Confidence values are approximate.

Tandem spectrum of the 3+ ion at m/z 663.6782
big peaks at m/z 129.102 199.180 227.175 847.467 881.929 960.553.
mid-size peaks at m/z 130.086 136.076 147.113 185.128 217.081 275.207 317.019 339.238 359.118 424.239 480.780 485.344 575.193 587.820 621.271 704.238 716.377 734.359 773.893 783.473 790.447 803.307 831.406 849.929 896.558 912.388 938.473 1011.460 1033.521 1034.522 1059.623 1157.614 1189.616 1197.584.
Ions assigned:
129.102 → y1-H2O
130.086 → y1-NH3
147.113 → y1
199.180 → a2
217.081 → TD internal
227.175 → b2
275.207 → y2
339.238 → PLK internal
359.118 → DDQ internal
424.239 → y8^2+
480.780 → y9^2+
485.344 → y4
716.377 → y13^2+
773.893 → y14^2+
783.473 → y8-CH4SO
790.447 → y7
831.406 → y15^2+
847.467 → y8
849.929 → y16-CH4SO^2+
881.929 → y16^2+
896.558 → y9-CH4SO
912.388 → b8-H2O
938.473 → y17^2+
960.553 → y9
1011.460 → b9-H2O
1059.623 → y10
Proposed peptide: LLTDDQDEVLGGM[Oxidation]TPLKK
How sure: secure
Alternative assignments: none in contention
Modified residues: oxidation on M13 | Calculated monoisotopic mass: 1988.0136 Da | Species: Homo sapiens | Order not fixed by the main ion series: Q6-E8, G12-T14, P15-L16

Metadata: Taxonomy: Homo sapiens. Ions fragmented via HCD.